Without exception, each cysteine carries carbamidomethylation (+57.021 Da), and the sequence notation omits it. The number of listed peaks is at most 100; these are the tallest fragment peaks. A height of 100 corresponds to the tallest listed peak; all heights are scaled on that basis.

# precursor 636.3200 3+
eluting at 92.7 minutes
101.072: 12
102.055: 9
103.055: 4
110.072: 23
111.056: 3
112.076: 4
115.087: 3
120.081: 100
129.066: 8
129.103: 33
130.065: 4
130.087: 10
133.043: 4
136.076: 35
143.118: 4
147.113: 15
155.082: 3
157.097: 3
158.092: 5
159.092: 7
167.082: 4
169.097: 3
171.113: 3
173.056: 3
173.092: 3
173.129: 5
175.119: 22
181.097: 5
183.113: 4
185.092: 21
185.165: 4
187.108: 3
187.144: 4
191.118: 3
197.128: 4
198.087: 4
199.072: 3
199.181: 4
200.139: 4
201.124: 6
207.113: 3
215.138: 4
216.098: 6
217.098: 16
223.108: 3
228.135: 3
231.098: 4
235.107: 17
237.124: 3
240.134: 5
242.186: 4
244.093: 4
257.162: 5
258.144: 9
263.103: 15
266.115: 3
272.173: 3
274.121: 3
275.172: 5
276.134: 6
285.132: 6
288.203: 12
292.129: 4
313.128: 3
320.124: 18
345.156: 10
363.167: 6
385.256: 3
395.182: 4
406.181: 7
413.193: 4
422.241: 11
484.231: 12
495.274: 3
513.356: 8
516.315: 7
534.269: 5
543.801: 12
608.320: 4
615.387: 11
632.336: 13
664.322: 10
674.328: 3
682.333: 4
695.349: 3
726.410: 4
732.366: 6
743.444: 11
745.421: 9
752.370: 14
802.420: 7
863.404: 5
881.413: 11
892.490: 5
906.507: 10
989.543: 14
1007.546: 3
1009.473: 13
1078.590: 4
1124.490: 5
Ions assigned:
175.119 y1
288.203 y2
516.315 y4
615.387 y5
743.444 y6
906.507 y7
1007.546 y8
1078.590 y9
285.132 b2
413.193 b3
484.231 b4
682.333 b6
158.092 y1-NH3
726.410 y6-NH3
989.543 y8-H2O
495.274 y8-H2O²⁺
395.182 b3-H2O
664.322 b6-H2O
406.181 b7-H2O²⁺
101.072 Imm-Q
102.055 Imm-E
110.072 Imm-H
120.081 Imm-F
136.076 Imm-Y
Rank 1: HFQAPTM[+15.9949]ATYQVVELR 0.99
Mods: oxidation on M7
Calculated monoisotopic mass: 1905.9407 Da
Matched intensity: 40%
Backbone bonds with an ion: 12 of 15
Source protein: SUN domain-containing protein 2 (SUN2, Q9UH99)
Protein positions: 678-693
Order not fixed by the main ion series: H1-F2, P5-T6, V13-E14
Likely also present: FDGAEGSWFQK (2+), giving y1 147.113, b2 263.103, y2 275.172, b3 320.124, y3 422.241, y4 608.320, y5 695.349, y6 752.370, y7 881.413, y9 1009.473

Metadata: Source species: Homo sapiens. Sample conditions: material: peripheral blood mononuclear cells; treatment: untreated control; extract: cytoplasmic proteins; method: LC-MS/MS, Q Exactive. Fragmentation: HCD.